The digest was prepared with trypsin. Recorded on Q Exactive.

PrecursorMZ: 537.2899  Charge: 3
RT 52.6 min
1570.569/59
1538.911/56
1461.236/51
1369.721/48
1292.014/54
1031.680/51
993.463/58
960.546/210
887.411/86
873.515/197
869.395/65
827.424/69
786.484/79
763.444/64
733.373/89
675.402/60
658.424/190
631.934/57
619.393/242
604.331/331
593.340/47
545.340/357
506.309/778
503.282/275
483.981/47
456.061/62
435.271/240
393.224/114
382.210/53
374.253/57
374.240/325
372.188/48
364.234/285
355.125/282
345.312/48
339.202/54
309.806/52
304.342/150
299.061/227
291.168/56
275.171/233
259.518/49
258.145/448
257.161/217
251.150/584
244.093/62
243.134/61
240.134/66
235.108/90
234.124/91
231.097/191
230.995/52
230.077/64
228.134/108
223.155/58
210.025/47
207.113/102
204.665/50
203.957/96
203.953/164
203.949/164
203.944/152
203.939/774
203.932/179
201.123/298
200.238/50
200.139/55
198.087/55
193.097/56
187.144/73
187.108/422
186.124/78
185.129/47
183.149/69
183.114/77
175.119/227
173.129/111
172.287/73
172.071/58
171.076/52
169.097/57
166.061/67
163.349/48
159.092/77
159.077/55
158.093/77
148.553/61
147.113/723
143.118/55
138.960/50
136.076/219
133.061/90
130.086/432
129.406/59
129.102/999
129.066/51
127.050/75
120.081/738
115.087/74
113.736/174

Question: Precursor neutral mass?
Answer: With 1.00728 as the proton mass, (m/z − 1.00728) × 3 = 1608.848 Da.

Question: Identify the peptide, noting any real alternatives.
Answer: LHLAALSGNETEVQK (firm)

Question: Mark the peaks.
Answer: {"129.102": "y1-H2O", "130.086": "y1-NH3", "147.113": "y1", "223.155": "a2", "251.150": "b2", "257.161": "y2-H2O", "258.145": "y2-NH3", "275.171": "y2", "364.234": "b3", "372.188": "LSGN internal", "374.240": "y3", "393.224": "HLAA internal", "435.271": "b4", "503.282": "y4", "506.309": "b5", "604.331": "y5", "619.393": "b6", "733.373": "y6", "763.444": "b8", "887.411": "y8-NH3"}

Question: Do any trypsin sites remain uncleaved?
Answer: Count: 0.

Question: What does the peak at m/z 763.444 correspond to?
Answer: For m/z 763.444, the assignment is b8: the first 8 residues (LHLAALSG), charge 1+.